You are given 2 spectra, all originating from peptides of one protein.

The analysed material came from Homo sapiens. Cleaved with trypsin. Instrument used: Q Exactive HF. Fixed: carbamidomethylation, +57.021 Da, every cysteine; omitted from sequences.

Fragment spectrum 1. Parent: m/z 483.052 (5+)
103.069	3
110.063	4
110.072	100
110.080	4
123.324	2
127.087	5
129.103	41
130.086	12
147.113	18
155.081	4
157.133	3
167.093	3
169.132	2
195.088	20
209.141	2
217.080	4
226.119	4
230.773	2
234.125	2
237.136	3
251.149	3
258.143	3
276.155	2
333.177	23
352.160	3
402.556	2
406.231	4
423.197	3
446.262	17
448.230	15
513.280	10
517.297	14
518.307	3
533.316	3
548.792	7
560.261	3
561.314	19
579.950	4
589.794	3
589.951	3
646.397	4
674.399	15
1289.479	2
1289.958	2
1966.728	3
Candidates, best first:
1. HGPVGLLHVDAHTDTTDKALGEK (confidence 99%)
Peak identities: 147.113 = y1; 276.155 = y2; 333.177 = y3; 167.093 = y3++; 446.262 = y4; 517.297 = y5; 589.794 = y11++; 579.950 = y16+++; 195.088 = b2; 448.230 = b5; 561.314 = b6; 674.399 = b7; 406.231 = b8++; 513.280 = b10++; 548.792 = b11++; 129.103 = y1-H2O; 130.086 = y1-NH3; 258.143 = y2-H2O; 533.316 = a6; 127.087 = internal GP-CO; 155.081 = internal GP; 209.141 = internal HV-CO; 217.080 = internal TD; 237.136 = internal HV; 251.149 = internal LH; 352.160 = internal HVD; 423.197 = internal HVDA; 110.072 = imm H

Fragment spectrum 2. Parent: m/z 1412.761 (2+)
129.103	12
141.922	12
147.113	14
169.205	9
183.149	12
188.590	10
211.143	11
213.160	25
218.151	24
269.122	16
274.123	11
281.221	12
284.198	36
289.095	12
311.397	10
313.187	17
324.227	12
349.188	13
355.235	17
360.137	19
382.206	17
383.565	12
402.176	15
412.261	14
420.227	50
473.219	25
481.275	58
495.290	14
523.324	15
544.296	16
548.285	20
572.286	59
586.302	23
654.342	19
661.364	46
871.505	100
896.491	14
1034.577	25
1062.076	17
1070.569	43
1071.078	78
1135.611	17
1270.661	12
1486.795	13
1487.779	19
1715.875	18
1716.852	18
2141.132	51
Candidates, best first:
1. IVAAGCIPLTLGGDHTITYPILQAMAK (confidence 99%)
Peak identities: 147.113 = y1; 218.151 = y2; 349.188 = y3; 420.227 = y4; 548.285 = y5; 661.364 = y6; 871.505 = y8; 1034.577 = y9; 1135.611 = y10; 1486.795 = y13; 1715.875 = y16; 1070.569 = y20++; 213.160 = b2; 284.198 = b3; 355.235 = b4; 412.261 = b5; 572.286 = b6; 129.103 = y1-H2O; 1062.076 = y20-NH3++; 183.149 = internal IP-CO; 211.143 = internal IP; 274.123 = internal CI; 289.095 = internal AGC; 313.187 = internal LQA; 324.227 = internal IPL; 402.176 = internal AGCI; 523.324 = internal PILQA; 1071.078 = y20++ isotope

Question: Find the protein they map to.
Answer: Guanidino acid hydrolase, mitochondrial (AGMAT, Q9BSE5).

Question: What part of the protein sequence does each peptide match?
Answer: IVAAGCIPLTLGGDHTITYPILQAMAK (148-174), HGPVGLLHVDAHTDTTDKALGEK (176-198).

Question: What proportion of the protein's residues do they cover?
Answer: Coverage: 50 of 352 residues, 14%.